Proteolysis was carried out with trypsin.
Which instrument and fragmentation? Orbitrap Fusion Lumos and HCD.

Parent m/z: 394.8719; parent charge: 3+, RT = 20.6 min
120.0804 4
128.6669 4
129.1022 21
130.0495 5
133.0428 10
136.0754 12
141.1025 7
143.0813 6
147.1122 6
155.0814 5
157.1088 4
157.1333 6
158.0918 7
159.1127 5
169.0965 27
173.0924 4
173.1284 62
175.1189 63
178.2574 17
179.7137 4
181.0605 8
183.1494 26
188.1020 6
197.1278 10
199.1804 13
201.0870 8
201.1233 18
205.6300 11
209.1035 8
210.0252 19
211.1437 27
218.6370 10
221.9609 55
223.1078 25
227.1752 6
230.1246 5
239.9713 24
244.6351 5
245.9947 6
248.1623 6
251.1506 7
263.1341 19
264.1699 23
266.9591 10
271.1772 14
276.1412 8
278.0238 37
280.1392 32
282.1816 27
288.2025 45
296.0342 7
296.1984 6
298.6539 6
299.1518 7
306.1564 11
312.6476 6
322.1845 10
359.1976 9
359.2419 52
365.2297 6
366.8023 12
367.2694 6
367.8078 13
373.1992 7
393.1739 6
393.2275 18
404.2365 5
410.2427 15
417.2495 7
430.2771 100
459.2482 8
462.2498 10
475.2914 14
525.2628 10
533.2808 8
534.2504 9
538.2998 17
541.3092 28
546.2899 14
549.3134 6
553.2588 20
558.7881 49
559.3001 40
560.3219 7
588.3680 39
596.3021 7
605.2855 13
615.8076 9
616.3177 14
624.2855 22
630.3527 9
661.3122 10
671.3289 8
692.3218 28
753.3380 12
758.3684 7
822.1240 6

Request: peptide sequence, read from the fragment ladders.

For the precursor at m/z 394.8719 in charge state 3+, the neutral mass is 1181.594 Da.

y ladder, read from the C-terminal end, beginning with water plus a proton (19.018):
y1 175.1189: +156.1011 = R
y2 288.2025: +113.0836 = L/I
y3 359.2419: +71.0394 = A
y4 430.2771: +71.0352 = A
y6 630.3527: +200.0756 = maybe A + E; order not shown
Mass difference, last y ion to MH+: 552.25 = a gap that this step does not resolve

b-ion ladder, read starting at the N-terminus, from a single proton (1.007):
b2 143.0813: +142.0740 = possibly A + A
b3 280.1392: +137.0579 = H
b4 393.2275: +113.0883 = L/I
b5 553.2588: +160.0313 = C(+57.02)
b6 624.2855: +71.0267 = A
b7 753.3380: +129.0525 = E

So far the sequence reads <gap 142.0740>HLC(cam)AEAALR, with masses in place of the unread parts. L is written for L/I.

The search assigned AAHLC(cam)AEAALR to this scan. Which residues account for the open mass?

AA weighs 142.074, for the gap of 142.0740.
Its calculated mass is 1181.598 Da, and the precursor gives 1181.594.

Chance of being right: 99%
Peaks accounted for:
mz,ion
133.0428,Imm-C(cam)
143.0813,b2
157.1088,y1-H2O
158.0918,y1-NH3
175.1189,y1
271.1772,y2-NH3
280.1392,b3
288.2025,y2
312.6476,b6^2
322.1845,internal-AHL
359.2419,y3
365.2297,a4
393.2275,b4
430.2771,y4
525.2628,a5
541.3092,y5-H2O
553.2588,b5
624.2855,b6
630.3527,y6
753.3380,b7